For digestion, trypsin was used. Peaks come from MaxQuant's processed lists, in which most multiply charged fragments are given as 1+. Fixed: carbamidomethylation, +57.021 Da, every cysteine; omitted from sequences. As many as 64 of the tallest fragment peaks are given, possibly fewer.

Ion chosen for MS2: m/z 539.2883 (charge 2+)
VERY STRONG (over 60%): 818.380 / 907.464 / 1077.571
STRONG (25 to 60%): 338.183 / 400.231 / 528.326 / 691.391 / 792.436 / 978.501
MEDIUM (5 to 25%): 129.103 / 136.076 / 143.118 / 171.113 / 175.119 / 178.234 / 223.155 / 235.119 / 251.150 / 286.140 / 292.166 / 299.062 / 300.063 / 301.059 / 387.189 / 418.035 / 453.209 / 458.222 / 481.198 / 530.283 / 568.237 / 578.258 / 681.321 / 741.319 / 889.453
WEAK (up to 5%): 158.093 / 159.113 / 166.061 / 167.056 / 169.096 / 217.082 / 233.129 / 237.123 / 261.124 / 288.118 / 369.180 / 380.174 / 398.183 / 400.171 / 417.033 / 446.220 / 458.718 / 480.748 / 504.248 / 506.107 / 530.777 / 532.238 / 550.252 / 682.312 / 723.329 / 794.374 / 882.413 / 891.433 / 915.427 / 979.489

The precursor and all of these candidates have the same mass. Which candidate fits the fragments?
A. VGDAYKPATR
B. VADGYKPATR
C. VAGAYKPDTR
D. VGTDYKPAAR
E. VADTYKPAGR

(E)

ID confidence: confident
What each peak is: precursor+ = 1077.571; y8+ = 907.464; y4+ = 400.231; y9+ = 978.501; y7+ = 792.436; y5+ = 528.326; y6+ = 691.391; a2+ = 143.118; b2+ = 171.113; imm. Y = 136.076; b4+ = 387.189; b3+ = 286.140; precursor-H2O++ = 530.283; y1+ = 175.119; int. YK = 292.166; y8-H2O+ = 889.453; y9-H2O++ = 480.748; int. ADT = 288.118; b4-H2O+ = 369.180; b5-H2O+ = 532.238; y1-NH3+ = 158.093; b5+ = 550.252; int. PA = 169.096; precursor-NH3++ = 530.777; int. DT = 217.082